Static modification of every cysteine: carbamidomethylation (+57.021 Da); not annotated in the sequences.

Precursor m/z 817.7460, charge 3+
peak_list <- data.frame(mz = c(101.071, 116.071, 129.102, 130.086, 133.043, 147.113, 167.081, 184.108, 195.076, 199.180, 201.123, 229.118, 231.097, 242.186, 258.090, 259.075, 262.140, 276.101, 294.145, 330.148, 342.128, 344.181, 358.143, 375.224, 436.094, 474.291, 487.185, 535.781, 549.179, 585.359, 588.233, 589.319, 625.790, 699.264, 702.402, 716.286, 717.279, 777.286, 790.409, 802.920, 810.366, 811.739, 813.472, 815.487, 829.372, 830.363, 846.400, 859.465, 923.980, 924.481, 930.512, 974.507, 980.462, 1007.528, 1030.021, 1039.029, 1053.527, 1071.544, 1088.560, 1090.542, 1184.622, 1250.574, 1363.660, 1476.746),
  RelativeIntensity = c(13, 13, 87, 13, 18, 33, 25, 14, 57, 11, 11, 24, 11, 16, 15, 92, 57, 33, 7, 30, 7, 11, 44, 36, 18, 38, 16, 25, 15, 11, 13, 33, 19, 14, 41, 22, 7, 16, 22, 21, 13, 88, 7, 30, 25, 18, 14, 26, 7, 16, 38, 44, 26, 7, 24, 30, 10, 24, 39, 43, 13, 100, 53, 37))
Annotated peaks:
mz,ion
147.113,y1 +K
262.140,y2 +D
375.224,y3 +L
474.291,y4 +V
589.319,y5 +D
702.402,y6 +L
815.487,y7 +I
930.512,y8 +D
1090.542,y9 +C
1250.574,y10 +C
625.790,y10 2+
1363.660,y11 +I
1476.746,y12 +L
802.920,y13 2+ +K
859.465,y14 2+ +L
923.980,y15 2+ +E
974.507,y16 2+ +T
1039.029,y17 2+ +E
276.101,b2 +QM[+15.9949]
1088.560,b9
129.102,y1-H2O
130.086,y1-NH3
1030.021,y17-H2O 2+
258.090,b2-H2O
259.075,b2-NH3
358.143,b3-NH3
487.185,b4-NH3
588.233,b5-NH3
716.286,b6-H2O
717.279,b6-NH3
829.372,b7-H2O
830.363,b7-NH3
1071.544,b9-NH3
535.781,b9-H2O 2+
1184.622,b10-NH3
980.462,b16-H2O 2+
101.071,a1
811.739,prec-H2O 3+
201.123,internal-VE-CO
229.118,internal-VE
231.097,internal-ET
242.186,internal-LK
344.181,internal-TEL
436.094,internal-CCD
549.179,internal-ICCD
133.043,immonium C(cam)
Best hit: QM[+15.9949]VETELKLICCDILDVLDK (99%)
Monoisotopic mass: 2450.2107 Da
Explained intensity: 83%
Bonds covered: 18 of 19
Source protein: 14-3-3 protein epsilon (YWHAE, P62258)
Precursor neutral mass: 2450.216 Da

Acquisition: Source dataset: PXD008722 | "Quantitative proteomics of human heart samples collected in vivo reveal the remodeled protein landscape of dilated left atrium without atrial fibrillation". Sample: Homo sapiens. Digestion enzyme: trypsin. Fragmentation was carried out by HCD, with Q Exactive as the instrument.